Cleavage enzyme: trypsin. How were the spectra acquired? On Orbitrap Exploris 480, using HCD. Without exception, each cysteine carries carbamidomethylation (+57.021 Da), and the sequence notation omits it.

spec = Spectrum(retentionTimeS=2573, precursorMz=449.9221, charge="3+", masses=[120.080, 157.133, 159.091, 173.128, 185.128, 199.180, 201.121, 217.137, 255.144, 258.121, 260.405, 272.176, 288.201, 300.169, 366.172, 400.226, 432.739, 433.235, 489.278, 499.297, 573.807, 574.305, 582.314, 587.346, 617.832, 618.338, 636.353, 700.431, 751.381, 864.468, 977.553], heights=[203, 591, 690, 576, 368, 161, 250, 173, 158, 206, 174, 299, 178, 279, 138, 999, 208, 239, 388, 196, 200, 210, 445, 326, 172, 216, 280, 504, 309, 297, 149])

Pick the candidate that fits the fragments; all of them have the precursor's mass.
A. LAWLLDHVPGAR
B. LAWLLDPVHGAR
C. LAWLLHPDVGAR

A, namely LAWLLDHVPGAR.

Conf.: 99%
Marked peaks: y4 400.226; imm W 159.091; a2 157.133; y10++ 582.314; y9++ 489.278; b2 185.128; y7 751.381; WL-CO internal 272.176; y8 864.468; y6 636.353; WL internal 300.169; y11++ isotope 618.338; y10-NH3++ isotope 574.305; y8++ 432.739; AW internal 258.121; y10-NH3++ 573.807; y5 499.297; y11++ 617.832; y9 977.553